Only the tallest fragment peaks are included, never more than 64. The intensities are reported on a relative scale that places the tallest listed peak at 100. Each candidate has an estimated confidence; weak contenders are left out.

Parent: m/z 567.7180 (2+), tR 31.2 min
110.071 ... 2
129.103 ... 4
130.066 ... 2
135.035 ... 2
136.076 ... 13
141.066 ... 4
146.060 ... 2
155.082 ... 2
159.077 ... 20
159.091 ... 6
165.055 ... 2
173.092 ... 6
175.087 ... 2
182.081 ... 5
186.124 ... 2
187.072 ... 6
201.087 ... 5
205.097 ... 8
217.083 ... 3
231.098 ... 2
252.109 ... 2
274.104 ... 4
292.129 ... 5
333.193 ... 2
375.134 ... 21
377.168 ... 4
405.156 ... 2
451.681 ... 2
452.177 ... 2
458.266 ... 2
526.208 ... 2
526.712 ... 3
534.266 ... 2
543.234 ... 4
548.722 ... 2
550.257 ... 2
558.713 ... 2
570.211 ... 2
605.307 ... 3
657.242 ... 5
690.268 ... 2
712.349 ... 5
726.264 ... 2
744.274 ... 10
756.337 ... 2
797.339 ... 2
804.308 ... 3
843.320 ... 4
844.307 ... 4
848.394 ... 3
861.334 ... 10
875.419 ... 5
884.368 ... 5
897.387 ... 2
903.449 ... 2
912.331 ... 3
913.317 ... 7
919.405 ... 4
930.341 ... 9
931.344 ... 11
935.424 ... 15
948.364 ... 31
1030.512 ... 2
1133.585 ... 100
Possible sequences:
#1 DASGNM[Oxidation]HNSW	near certain
Molecular formula: C45H63N15O18S; Mass error: +1.6 ppm; Taxon: Homo sapiens; Order not shown by the fragments: D1-A2, H7-N8
Ions assigned:
110.071 ... 2 (imm H)
129.103 ... 4 (?)
130.066 ... 2 (?)
135.035 ... 2 (?)
136.076 ... 13 (?)
141.066 ... 4 (?)
146.060 ... 2 (?)
155.082 ... 2 (?)
159.077 ... 20 (a2)
159.091 ... 6 (imm W)
165.055 ... 2 (?)
173.092 ... 6 (?)
175.087 ... 2 (?)
182.081 ... 5 (?)
186.124 ... 2 (?)
187.072 ... 6 (b2)
201.087 ... 5 (?)
205.097 ... 8 (y1)
217.083 ... 3 (?)
231.098 ... 2 (?)
252.109 ... 2 (?)
274.104 ... 4 (b3)
292.129 ... 5 (y2)
333.193 ... 2 (?)
375.134 ... 21 (?)
377.168 ... 4 (?)
405.156 ... 2 (?)
451.681 ... 2 (?)
452.177 ... 2 (?)
458.266 ... 2 (?)
526.208 ... 2 (y4-NH3)
526.712 ... 3 (?)
534.266 ... 2 (?)
543.234 ... 4 (y4)
548.722 ... 2 (?)
550.257 ... 2 (?)
558.713 ... 2 (precursor-H2O 2+)
570.211 ... 2 (?)
605.307 ... 3 (?)
657.242 ... 5 (?)
690.268 ... 2 (y5)
712.349 ... 5 (?)
726.264 ... 2 (?)
744.274 ... 10 (?)
756.337 ... 2 (?)
797.339 ... 2 (y7-CH4SO)
804.308 ... 3 (y6)
843.320 ... 4 (?)
844.307 ... 4 (y7-NH3)
848.394 ... 3 (?)
861.334 ... 10 (y7)
875.419 ... 5 (?)
884.368 ... 5 (y8-CH4SO)
897.387 ... 2 (?)
903.449 ... 2 (?)
912.331 ... 3 (b9-H2O)
913.317 ... 7 (b9-NH3)
919.405 ... 4 (?)
930.341 ... 9 (b9)
931.344 ... 11 (y8-NH3)
935.424 ... 15 (?)
948.364 ... 31 (y8)
1030.512 ... 2 (?)
1133.585 ... 100 (?)
Further peaks fit a co-eluting peptide: AESNEANSKW/2 at m/z 568.26, with b2 201.087, y2 333.193, y4 534.266, y5 605.307, y7 848.394, y8 935.424

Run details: Material from Homo sapiens was analysed. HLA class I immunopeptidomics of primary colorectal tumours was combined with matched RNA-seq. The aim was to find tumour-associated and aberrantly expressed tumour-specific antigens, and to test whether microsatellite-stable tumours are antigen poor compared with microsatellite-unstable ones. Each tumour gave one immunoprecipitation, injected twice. Experimental condition: material: primary tumor tissue (large intestine); clinical group: colorectal adenocarcinoma; extract: HLA class I peptides (W6/32 immunoprecipitation). The experiment did not involve protease digestion of the sample. MS instrument: Orbitrap Ascend.